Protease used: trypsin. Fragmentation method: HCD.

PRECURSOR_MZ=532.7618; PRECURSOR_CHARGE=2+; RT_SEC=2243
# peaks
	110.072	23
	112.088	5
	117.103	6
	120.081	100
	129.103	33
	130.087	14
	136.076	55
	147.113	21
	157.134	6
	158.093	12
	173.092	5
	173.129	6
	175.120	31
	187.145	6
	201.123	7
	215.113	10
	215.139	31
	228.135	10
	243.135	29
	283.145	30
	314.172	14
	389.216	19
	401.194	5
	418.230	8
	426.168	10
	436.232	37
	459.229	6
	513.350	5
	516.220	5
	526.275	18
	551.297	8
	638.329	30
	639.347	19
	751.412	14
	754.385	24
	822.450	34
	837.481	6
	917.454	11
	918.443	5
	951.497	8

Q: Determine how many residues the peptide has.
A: The peptide is 10 residues long.

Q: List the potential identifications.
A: FYDLHGGGAK, firm

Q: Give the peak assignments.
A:
110.072 → Imm-H
120.081 → Imm-F
129.103 → y1-H2O+
130.087 → y1-NH3+
136.076 → Imm-Y
147.113 → y1+
201.123 → y2-NH3+
283.145 → a2+
389.216 → y5+
426.168 → b3+
459.229 → y9++
526.275 → y6+
754.385 → y8+
917.454 → y9+

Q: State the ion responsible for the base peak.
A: The ion Imm-F accounts for m/z 120.081: the immonium ion of phenylalanine.

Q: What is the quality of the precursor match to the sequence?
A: +0.3 ppm, based on a calculated m/z of 532.7616.

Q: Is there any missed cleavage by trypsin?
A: Missed sites: 0.